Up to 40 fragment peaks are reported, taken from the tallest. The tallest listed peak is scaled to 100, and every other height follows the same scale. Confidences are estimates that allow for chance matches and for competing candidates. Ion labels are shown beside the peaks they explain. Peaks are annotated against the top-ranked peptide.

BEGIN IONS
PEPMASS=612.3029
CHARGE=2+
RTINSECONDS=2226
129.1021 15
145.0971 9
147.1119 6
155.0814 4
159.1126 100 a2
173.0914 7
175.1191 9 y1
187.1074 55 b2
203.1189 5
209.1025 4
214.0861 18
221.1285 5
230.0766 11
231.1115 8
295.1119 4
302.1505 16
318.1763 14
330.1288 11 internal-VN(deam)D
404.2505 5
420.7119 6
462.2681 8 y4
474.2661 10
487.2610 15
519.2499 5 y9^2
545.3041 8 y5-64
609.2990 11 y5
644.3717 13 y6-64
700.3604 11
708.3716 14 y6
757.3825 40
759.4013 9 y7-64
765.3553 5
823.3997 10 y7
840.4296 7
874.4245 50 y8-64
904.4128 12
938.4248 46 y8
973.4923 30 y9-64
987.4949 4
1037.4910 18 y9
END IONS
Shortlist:
1) SVVN(deam)DVM(ox)TSVR (99%)
Modified residues: deamidation on N4 and oxidation on M7; Chemical formula: C49H86N14O20S; Bonds covered: 7 of 10; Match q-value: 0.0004; Protein match: ABC-type transporter, auxilary periplasmic component involved in toluene tolerance (ttg2D, Q1LI99); Residues: 36-46; Measured neutral mass: 1222.591 Da; Order taken from the database: S1-V2, T8-V10

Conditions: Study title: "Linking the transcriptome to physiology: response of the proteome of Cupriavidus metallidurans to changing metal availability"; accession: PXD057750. Taxonomy: Cupriavidus metallidurans CH34. The proteins were cleaved with trypsin. Spectra were recorded on Orbitrap Exploris 480 using HCD fragmentation.